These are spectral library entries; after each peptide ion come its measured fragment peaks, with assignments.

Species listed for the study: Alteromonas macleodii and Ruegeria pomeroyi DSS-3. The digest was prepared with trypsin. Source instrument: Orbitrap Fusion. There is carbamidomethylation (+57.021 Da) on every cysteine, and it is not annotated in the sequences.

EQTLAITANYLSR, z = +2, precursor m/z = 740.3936
<peaks>
157.133 , 3.65 (int LA-CO)
175.119 , 16.39 (y1)
185.128 , 4.49 (int LA)
187.144 , 12.16 (int TL-CO)
201.087 , 4.55
212.103 , 9.94
213.087 , 4.95
215.139 , 11.02 (int TL)
222.087 , 4.87
223.071 , 7.06
230.113 , 4.62 (a2)
240.097 , 43.73 (b2-H2O)
241.081 , 9.80 (b2-NH3)
245.124 , 3.20 (y2-NH3)
258.108 , 27.93 (b2)
262.151 , 9.61 (y2)
268.165 , 5.68 (int TLA-H2O)
278.113 , 3.94 (int NY)
286.176 , 12.11 (int TLA)
295.139 , 6.05
297.119 , 5.13
299.139 , 4.90
302.150 , 3.75
306.109 , 3.74
308.159 , 3.42
313.151 , 5.53
323.135 , 37.62
324.113 , 8.45
325.185 , 3.76
326.169 , 4.54
341.145 , 67.29 (b3-H2O)
359.156 , 16.46 (b3)
375.234 , 5.65 (y3)
391.196 , 7.13 (int NYL)
397.209 , 4.45
408.224 , 19.54
409.214 , 5.22
426.235 , 12.85
436.220 , 18.12
437.217 , 4.00
450.199 , 3.68 (int TANY)
454.229 , 30.81 (b4-H2O)
472.240 , 3.20 (b4)
490.284 , 3.20
525.266 , 15.23 (b5-H2O)
538.297 , 5.83 (y4)
543.279 , 5.25 (b5)
635.317 , 4.03 (y5-NH3)
652.340 , 12.50 (y5)
723.377 , 30.98 (y6)
780.397 , 3.60
784.467 , 8.28
807.403 , 3.50 (y7-NH3)
824.425 , 96.88 (y7)
903.429 , 3.36
937.508 , 88.28 (y8)
977.478 , 3.62
990.542 , 3.36 (y9-H2O)
991.530 , 3.36
1008.546 , 100.00 (y9)
1048.516 , 3.66
1121.630 , 30.13 (y10)
1155.641 , 3.49
1222.678 , 41.85 (y11)
</peaks>
Reliability: near certain

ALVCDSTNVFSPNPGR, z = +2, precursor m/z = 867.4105
<peaks>
155.081 , 5.89 (int PG)
157.133 , 35.74 (a2)
172.108 , 5.72
175.119 , 22.29 (y1)
182.092 , 6.63
183.076 , 6.19
185.128 , 64.84 (b2)
187.144 , 6.77
200.103 , 14.32
215.138 , 6.52
239.175 , 8.11
242.149 , 6.95
260.106 , 12.98 (int VC)
276.064 , 18.09 (int CD)
284.124 , 8.33
284.196 , 21.45 (b3)
311.134 , 12.59
312.120 , 10.19
312.167 , 12.78 (y3-NH3)
329.146 , 31.49
329.193 , 47.49 (y3)
363.096 , 10.46 (int CDS)
375.132 , 15.03 (int VCD)
397.208 , 7.70
424.219 , 7.71
425.204 , 8.75
442.230 , 5.47
443.236 , 6.27 (y4)
446.132 , 5.43
517.226 , 5.06
523.262 , 6.37 (y5-NH3)
540.288 , 75.59 (y5)
559.252 , 5.22 (b5)
627.320 , 84.81 (y6)
657.403 , 21.77
660.229 , 7.09
677.253 , 9.66
757.370 , 5.46
772.437 , 5.79
774.387 , 100.00 (y7)
858.440 , 9.01
859.461 , 17.52
873.457 , 24.16 (y8)
930.499 , 25.59
960.445 , 8.15 (b9)
987.499 , 34.16 (y9)
1001.537 , 32.32
1071.573 , 10.98
1072.590 , 5.06
1088.547 , 25.90 (y10)
1158.594 , 5.33
1159.651 , 5.67
1164.598 , 38.18
1175.579 , 41.72 (y11)
1273.601 , 5.09
1275.629 , 10.10
1290.606 , 44.65 (y12)
1292.652 , 25.29
1405.747 , 11.41
1433.622 , 9.52 (y13-NH3)
1450.636 , 54.15 (y13)
1534.777 , 5.20
1535.790 , 5.34
1549.703 , 12.77 (y14)
</peaks>
Reliability: very likely

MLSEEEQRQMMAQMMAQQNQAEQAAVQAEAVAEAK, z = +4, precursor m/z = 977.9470
<peaks>
172.117 , 16.61
200.103 , 48.61 (int AQ)
201.087 , 39.28 (int AE)
217.137 , 79.25 (a2)
218.151 , 49.49 (y2)
226.082 , 14.56
228.134 , 20.36 (int VQ)
240.098 , 26.98
243.109 , 30.74 (int QN)
245.132 , 33.81 (b2)
272.123 , 18.27 (int AEA)
311.135 , 25.20 (int QAE-H2O)
329.145 , 31.79 (int QAE)
329.182 , 24.19 (y3-H2O)
331.143 , 34.40 (int MAQ)
347.192 , 27.49 (y3)
354.139 , 20.43
382.171 , 14.37
383.153 , 18.71
400.180 , 16.93 (int AEQA)
418.230 , 87.11 (y4)
425.178 , 17.03
443.189 , 15.84 (int NQAE)
449.739 , 15.01 (y9-H2O(2+))
462.184 , 18.95 (int QMMA)
482.219 , 14.58
499.251 , 14.94
517.298 , 36.87 (y5)
553.239 , 20.28
566.258 , 40.31 (b9(2+))
570.279 , 28.05
571.266 , 19.20
588.336 , 45.19 (y6)
590.245 , 15.65 (b5)
593.780 , 14.44
631.778 , 33.33 (b10(2+))
697.297 , 25.24 (b11(2+))
717.378 , 53.61 (y7)
732.818 , 26.37 (b12(2+))
741.316 , 17.53
753.315 , 16.39
788.418 , 100.00 (y8)
796.846 , 52.00 (b13(2+))
862.365 , 39.84 (b14(2+))
898.448 , 22.03
899.448 , 45.75 (y9-NH3)
916.473 , 99.17 (y9)
969.434 , 15.99
1003.447 , 23.86 (b8)
1015.546 , 85.21 (y10)
1086.580 , 89.75 (y11)
1131.513 , 29.35 (b9)
1132.502 , 23.36
1157.616 , 59.38 (y12)
1262.551 , 45.46 (b10)
1285.679 , 26.61 (y13)
1348.562 , 15.41
1393.592 , 36.72 (b11)
1414.718 , 26.59 (y14)
1464.629 , 45.92 (b12)
1485.753 , 19.10 (y15)
1592.682 , 33.54 (b13)
1723.720 , 18.87 (b14)
1854.766 , 16.66 (b15)
</peaks>
Reliability: near certain

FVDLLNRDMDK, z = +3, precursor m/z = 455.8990
<peaks>
157.133 , 10.54
158.092 , 5.52
159.076 , 6.38
169.097 , 6.23
173.129 , 5.77
175.119 , 32.59
183.112 , 5.89
185.165 , 29.30
187.071 , 7.13
187.107 , 8.19
199.180 , 7.06
201.123 , 85.64
204.134 , 5.60
213.159 , 8.05
215.102 , 9.42
219.149 , 100.00 (a2)
226.118 , 7.03
229.118 , 23.57
235.107 , 12.73
247.144 , 12.31 (b2)
262.138 , 21.78 (y2)
282.144 , 11.88
311.134 , 6.03
325.187 , 7.70
343.209 , 7.18
346.037 , 8.43
348.031 , 7.23
353.182 , 8.37
375.235 , 7.45
393.179 , 14.81 (y3)
432.754 , 6.48
446.221 , 12.81 (y7(2+))
460.251 , 30.05
486.301 , 6.40
499.260 , 5.70 (int LNRD)
502.763 , 22.53 (y8(2+))
504.275 , 8.35
538.261 , 6.51
559.322 , 8.55
560.273 , 36.57 (y9(2+))
593.354 , 5.55
594.370 , 6.19
609.810 , 10.69 (y10(2+))
612.345 , 9.37
630.368 , 7.23
632.244 , 14.37
650.256 , 6.07
695.335 , 7.68
696.335 , 28.32
697.335 , 50.29
707.456 , 7.13
727.373 , 20.52
745.324 , 21.67
761.327 , 10.21 (y6-NH3)
763.339 , 11.12
778.349 , 26.32 (y6)
810.420 , 11.88
826.443 , 5.81
858.412 , 15.55
874.416 , 9.09
876.425 , 6.89
891.434 , 27.22 (y7)
973.438 , 21.17
991.448 , 5.67
</peaks>
Reliability: near certain